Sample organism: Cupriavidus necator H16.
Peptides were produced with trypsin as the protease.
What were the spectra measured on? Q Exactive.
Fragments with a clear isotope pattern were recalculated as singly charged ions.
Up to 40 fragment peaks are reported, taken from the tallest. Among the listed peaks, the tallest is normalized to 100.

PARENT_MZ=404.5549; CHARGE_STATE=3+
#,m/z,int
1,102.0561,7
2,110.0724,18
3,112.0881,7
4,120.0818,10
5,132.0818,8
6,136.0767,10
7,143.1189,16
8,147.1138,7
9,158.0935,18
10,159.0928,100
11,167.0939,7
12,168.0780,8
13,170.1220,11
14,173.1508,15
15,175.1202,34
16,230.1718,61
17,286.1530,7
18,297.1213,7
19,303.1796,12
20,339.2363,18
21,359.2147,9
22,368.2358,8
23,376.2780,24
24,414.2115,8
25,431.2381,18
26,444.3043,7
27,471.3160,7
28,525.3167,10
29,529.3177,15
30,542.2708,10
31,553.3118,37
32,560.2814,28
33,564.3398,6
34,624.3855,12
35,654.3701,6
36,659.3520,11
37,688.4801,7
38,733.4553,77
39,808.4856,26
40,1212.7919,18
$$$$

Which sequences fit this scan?
  (+229.16)-HWVEQGAR, very strong, 99%

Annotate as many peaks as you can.
mz,ion
102.0561,immonium E
110.0724,immonium H
112.0881,immonium R-17
158.0935,y1-17
159.0928,immonium W
175.1202,y1
230.1718,tag ion
286.1530,y3-17
303.1796,y3
339.2363,a1
414.2115,y4-17
431.2381,y4
525.3167,a2
542.2708,y5-18
553.3118,b2
560.2814,y5
624.3855,a3
659.3520,y6

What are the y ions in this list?
y1, y3, y4, y5 and y6.